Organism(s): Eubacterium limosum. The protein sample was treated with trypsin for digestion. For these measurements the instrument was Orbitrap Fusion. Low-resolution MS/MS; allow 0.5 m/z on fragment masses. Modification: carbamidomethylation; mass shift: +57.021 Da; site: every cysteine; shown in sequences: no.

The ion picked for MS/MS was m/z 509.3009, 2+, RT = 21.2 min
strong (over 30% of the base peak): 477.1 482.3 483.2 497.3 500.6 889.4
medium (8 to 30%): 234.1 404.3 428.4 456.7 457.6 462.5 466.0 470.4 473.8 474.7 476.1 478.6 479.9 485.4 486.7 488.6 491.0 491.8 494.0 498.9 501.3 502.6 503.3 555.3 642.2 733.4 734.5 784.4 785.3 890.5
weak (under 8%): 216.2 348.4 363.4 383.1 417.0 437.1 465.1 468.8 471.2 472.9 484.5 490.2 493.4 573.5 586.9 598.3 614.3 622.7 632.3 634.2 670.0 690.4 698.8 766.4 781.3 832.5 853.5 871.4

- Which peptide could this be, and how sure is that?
  KGVTVEGISK 0.99

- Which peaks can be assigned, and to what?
  * 234.1 = y2
* 404.3 = y4
* 632.3 = y6
* 733.4 = y7
* 832.5 = y8
* 889.4 = y9
* 485.4 = b5
* 784.4 = b8
* 216.2 = y2-H2O
* 766.4 = b8-H2O
* 853.5 = b9-H2O
* 500.6 = precursor-H2O^2+
* 734.5 = y7 iso1
* 785.3 = b8 iso1
* 890.5 = y9 iso1